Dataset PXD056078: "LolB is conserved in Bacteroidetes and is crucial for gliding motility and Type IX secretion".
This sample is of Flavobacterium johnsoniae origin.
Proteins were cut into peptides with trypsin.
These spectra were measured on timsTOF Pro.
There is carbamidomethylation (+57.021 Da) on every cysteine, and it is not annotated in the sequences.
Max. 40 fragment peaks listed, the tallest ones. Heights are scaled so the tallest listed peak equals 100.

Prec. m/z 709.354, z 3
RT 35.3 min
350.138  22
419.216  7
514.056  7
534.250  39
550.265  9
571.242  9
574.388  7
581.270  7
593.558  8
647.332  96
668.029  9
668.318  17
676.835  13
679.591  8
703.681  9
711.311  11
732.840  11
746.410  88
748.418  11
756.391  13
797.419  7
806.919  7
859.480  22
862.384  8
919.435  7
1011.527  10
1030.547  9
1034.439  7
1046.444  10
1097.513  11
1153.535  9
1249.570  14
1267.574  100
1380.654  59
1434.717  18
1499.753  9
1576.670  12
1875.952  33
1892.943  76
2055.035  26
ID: AYDYLRDAQGNIVLDTNGK
Estimated confidence: 90%
Modifications: none
Calculated mass: 2125.0440 Da
Bond coverage: 8 of 18
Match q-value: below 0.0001
Protein: TonB-linked outer membrane protein, SusC/RagA family (SAMN05444388_12128, A0A1M5VZ16)
Position in protein: 829-847
Species: Flavobacterium johnsoniae
Observed mass: 2125.040 Da
Stretches of unproven order: Y2-D3, Y4-Q9, D15-K19
Fragment matches: b11 1267.574; y6 647.332; y7 746.410; b12 1380.654; y5 534.250; y18 2055.035; y8 859.480; b3 350.138; b11-18 1249.570; y10 1030.547; parent-17^3 703.681; b10 1153.535